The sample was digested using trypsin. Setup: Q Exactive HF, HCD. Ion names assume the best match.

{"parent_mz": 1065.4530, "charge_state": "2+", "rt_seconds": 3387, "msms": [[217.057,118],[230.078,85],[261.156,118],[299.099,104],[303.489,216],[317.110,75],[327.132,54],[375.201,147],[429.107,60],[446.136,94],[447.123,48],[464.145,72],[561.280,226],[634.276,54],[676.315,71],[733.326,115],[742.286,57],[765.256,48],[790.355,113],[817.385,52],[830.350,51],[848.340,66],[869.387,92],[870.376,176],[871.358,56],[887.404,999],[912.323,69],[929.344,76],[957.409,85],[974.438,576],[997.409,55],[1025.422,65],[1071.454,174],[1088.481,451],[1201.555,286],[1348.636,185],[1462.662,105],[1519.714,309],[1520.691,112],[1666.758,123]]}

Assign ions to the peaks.
m/z 261.156: y2 +NK
m/z 375.201: y3 +N
m/z 561.280: y4 +W
m/z 676.315: y5 +D
m/z 733.326: y6 +G
m/z 790.355: y7 +G
m/z 887.404: y8 +P
m/z 974.438: y9 +S
m/z 1088.481: y10 +N
m/z 1201.555: y11 +L
m/z 1348.636: y12 +F
m/z 1462.662: y13 +N
m/z 1519.714: y14 +G
m/z 1666.758: y15 +F
m/z 230.078: b2 +DN
m/z 317.110: b3 +S
m/z 464.145: b4 +M[+15.9949]
m/z 929.344: b8
m/z 869.387: y8-H2O
m/z 870.376: y8-NH3
m/z 957.409: y9-NH3
m/z 1071.454: y10-NH3
m/z 299.099: b3-H2O
m/z 446.136: b4-H2O
m/z 447.123: b4-NH3
m/z 765.256: b7-NH3
m/z 912.323: b8-NH3
m/z 1025.422: b9-NH3
m/z 327.132: internal PGGD

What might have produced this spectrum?
DNSM[+15.9949]FGNFLNSPGGDWNNK, 0.99

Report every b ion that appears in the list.
b2, b3, b4 and b8.

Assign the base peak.
m/z 887.404 corresponds to y8, i.e. the last 8 residues (PGGDWNNK), charge 1+.